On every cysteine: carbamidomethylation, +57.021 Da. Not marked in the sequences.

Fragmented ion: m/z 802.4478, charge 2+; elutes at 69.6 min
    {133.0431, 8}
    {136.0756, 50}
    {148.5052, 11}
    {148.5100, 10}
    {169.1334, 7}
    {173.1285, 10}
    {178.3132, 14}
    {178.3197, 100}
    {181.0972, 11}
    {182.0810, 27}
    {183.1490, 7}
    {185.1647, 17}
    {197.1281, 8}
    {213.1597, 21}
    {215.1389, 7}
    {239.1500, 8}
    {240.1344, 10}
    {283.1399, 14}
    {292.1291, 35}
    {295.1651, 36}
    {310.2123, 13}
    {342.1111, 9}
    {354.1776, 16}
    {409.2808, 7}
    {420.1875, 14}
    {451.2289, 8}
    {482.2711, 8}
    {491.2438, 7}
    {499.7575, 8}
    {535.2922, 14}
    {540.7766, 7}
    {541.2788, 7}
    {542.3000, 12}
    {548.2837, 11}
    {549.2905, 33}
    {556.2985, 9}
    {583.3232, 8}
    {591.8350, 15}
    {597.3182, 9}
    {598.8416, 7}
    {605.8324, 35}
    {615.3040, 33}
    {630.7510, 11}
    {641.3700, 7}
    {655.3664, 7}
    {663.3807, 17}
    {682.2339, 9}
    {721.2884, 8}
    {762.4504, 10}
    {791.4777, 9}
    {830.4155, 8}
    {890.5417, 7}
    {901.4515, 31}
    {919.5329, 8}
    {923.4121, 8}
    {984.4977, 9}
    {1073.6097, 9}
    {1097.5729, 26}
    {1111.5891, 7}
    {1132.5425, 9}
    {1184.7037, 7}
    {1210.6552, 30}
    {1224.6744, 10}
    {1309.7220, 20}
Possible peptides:
1) YQQKPGQAPVLVIY - 99%
Formula: C76H118N18O20; Calculated mass: 1602.8770 Da; Matched intensity: 54%; Order taken from the database: Y1-Q2, P5-Q7
Labelled peaks:
136.0756	immonium Y
169.1334	internal PV-CO
182.0810	y1
185.1647	internal VL-CO
197.1281	internal PV
213.1597	internal VL
283.1399	internal PGQ
292.1291	b2
295.1651	y2
310.2123	internal PVL
354.1776	internal PGQA
409.2808	internal PVLV
420.1875	b3
451.2289	b8²⁺
482.2711	internal QQKP
491.2438	b9-NH3²⁺
499.7575	b9²⁺
540.7766	b10-NH3²⁺
541.2788	b10-NH3²⁺ M+1
548.2837	b4
549.2905	b10²⁺
597.3182	b11-NH3²⁺
605.8324	b11²⁺
655.3664	b12²⁺
830.4155	b7
901.4515	b8
1097.5729	b10
1184.7037	y11
1210.6552	b11
1309.7220	b12

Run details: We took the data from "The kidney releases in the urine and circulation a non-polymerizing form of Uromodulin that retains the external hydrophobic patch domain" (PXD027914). Taxon: Homo sapiens. Sample details: method: Orbitrap Fusion Lumos, chymotrypsin digest, EThcD. The sample was digested using chymotrypsin. Note that fragmentation was by HCD.